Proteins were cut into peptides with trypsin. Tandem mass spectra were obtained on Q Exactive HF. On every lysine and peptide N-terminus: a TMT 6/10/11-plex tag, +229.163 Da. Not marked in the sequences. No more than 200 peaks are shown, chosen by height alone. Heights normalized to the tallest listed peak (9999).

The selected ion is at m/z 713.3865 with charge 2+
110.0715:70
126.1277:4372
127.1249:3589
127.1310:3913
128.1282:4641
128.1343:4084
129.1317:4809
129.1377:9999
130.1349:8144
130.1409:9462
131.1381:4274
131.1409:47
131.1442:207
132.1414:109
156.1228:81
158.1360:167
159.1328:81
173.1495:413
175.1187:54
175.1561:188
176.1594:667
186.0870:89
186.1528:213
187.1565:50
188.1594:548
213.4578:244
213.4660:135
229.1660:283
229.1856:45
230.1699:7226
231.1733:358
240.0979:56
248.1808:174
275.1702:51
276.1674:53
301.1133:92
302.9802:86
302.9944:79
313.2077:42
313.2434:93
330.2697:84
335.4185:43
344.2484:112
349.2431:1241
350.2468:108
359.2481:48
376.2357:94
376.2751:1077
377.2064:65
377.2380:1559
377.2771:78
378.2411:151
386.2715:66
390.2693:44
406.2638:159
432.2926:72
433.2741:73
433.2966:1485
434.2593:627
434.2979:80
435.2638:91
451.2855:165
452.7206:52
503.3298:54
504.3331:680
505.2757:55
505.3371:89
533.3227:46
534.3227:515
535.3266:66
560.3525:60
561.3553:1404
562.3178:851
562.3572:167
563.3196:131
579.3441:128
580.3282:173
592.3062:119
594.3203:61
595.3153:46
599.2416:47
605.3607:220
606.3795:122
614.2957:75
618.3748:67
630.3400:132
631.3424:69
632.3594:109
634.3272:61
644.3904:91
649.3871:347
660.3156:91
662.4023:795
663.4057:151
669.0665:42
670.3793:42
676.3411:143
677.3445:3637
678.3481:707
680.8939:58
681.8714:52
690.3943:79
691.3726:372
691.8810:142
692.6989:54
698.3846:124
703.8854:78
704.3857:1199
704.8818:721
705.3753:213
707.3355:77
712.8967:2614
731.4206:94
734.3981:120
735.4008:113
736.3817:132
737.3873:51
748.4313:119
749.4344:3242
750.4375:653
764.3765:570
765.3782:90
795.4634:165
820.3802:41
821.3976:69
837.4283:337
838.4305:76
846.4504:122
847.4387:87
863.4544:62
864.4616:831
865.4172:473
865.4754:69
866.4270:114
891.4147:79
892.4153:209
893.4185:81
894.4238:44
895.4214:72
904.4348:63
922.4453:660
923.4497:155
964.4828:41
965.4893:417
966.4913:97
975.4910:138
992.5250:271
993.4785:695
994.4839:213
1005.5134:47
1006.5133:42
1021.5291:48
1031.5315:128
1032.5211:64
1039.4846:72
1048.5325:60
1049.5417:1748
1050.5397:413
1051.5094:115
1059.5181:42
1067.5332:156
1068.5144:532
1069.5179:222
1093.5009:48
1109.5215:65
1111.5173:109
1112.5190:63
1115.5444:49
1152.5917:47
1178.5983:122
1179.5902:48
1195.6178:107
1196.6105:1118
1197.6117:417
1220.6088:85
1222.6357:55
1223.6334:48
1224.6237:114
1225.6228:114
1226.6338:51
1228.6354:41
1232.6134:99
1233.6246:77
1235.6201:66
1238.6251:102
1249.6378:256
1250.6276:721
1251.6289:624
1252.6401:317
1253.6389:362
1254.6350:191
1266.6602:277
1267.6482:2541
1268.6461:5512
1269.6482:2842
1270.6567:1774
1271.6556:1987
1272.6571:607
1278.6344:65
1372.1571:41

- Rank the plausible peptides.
    FGQDSTGAGK (0.99)

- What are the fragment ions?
  126.1277,reporter ion
127.1249,reporter ion
127.1310,reporter ion
128.1282,reporter ion
128.1343,reporter ion
129.1317,reporter ion
129.1377,reporter ion
130.1349,reporter ion
130.1409,reporter ion
131.1381,reporter ion
131.1409,reporter ion
131.1442,reporter ion
132.1414,reporter ion iso1
186.0870,GQ internal
230.1699,whole tag
231.1733,whole tag iso1
301.1133,GQD internal
349.2431,a1
350.2468,a1 iso1
359.2481,y1-NH3
376.2751,y1
377.2380,b1
377.2771,y1 iso1
378.2411,b1 iso1
406.2638,a2
433.2966,y2
434.2593,b2
434.2979,y2 iso1
435.2638,b2 iso1
504.3331,y3
505.3371,y3 iso1
534.3227,a3
535.3266,a3 iso1
561.3553,y4
562.3178,b3
562.3572,y4 iso1
563.3196,b3 iso1
644.3904,y5-H2O
660.3156,b4-NH3
662.4023,y5
663.4057,y5 iso1
677.3445,b4
678.3481,b4 iso1
704.3857,p-H2O++
704.8818,p-H2O++ iso1
731.4206,y6-H2O
736.3817,a5
737.3873,a5 iso1
749.4344,y6
750.4375,y6 iso1
764.3765,b5
765.3782,b5 iso1
837.4283,a6
838.4305,a6 iso1
846.4504,y7-H2O
847.4387,y7-NH3
864.4616,y7
865.4172,b6
866.4270,b6 iso1
904.4348,b7-H2O
922.4453,b7
923.4497,b7 iso1
965.4893,a8
966.4913,a8 iso1
992.5250,y8
993.4785,b8
994.4839,b8 iso1
1031.5315,y9-H2O
1032.5211,y9-NH3
1049.5417,y9
1050.5397,y9 iso1